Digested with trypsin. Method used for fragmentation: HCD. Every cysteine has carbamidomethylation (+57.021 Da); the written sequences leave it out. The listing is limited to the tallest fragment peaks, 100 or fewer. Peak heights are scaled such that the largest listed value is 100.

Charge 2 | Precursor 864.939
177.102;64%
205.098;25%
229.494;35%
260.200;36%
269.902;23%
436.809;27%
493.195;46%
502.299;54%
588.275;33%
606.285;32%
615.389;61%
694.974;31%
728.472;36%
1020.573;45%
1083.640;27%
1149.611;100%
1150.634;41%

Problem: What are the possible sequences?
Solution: GFNNFEEYIINQLK [0.99]

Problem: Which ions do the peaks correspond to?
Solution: a2 177.102; b2 205.098; y2 260.200; y4 502.299; y5 615.389; y6 728.472; y8 1020.573; y9 1149.611

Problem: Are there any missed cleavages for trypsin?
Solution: None present.

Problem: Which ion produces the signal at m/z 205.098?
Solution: The ion b2 gives the peak at m/z 205.098; it corresponds to the first 2 residues (GF), charge 1+.

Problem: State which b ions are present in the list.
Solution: b2.

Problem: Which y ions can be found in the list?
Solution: y2, y4, y5, y6, y8 and y9.